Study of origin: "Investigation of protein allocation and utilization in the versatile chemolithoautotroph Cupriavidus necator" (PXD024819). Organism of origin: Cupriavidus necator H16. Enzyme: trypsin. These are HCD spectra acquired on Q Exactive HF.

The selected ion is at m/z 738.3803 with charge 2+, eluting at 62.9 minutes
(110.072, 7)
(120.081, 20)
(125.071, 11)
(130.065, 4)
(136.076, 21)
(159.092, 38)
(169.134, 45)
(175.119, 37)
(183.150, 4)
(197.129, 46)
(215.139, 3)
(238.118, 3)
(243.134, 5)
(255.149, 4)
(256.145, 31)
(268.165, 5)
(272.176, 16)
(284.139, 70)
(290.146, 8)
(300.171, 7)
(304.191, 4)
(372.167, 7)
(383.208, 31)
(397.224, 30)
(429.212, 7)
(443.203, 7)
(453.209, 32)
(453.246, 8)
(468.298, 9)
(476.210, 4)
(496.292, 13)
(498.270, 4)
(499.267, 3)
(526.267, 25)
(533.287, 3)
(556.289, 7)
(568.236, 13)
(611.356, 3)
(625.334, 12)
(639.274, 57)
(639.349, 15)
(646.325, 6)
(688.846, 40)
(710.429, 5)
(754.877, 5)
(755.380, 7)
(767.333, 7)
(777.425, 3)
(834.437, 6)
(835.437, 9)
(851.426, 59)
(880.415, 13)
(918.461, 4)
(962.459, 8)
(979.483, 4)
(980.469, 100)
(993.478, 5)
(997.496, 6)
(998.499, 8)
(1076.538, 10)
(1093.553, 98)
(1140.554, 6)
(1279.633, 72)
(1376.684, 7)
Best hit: VPWLELVADYDR - confident
Mods: none
Formula: C69H102N16O20
Source protein: FdhF/YdeP family oxidoreductase (cbbB, Q0K1F2)
Protein positions: 567-578
Protein's organism: Cupriavidus necator
Measured neutral mass: 1474.746 Da
Peak assignments: 136.08 [imm(Y)], 159.09 [imm(W)], 169.13 [a2], 175.12 [y1], 197.13 [b2], 215.14 [internal-LE-CO], 243.13 [internal-LE], 256.15 [internal-PW-CO], 272.18 [internal-WL-CO], 284.14 [internal-PW], 290.15 [y2], 300.17 [internal-WL], 383.21 [b3], 397.22 [internal-PWL], 429.21 [internal-WLE], 453.21 [y3], 468.30 [a4], 496.29 [b4], 526.27 [internal-PWLE], 568.24 [y4], 625.33 [b5], 639.27 [y5], 639.35 [internal-PWLEL], 688.85 [y11²⁺], 851.43 [y7], 962.46 [y8-H2O], 980.47 [y8], 1093.55 [y9], 1279.63 [y10], 1376.68 [y11]
Another precursor seems to contribute: FTLHFPSYFPVLQYADDR [z=3] - 476.21 [y4], 499.27 [b4], 767.33 [y6], 880.42 [y7], 979.48 [y8], 993.48 [b8], 1076.54 [y9], 1140.55 [b9]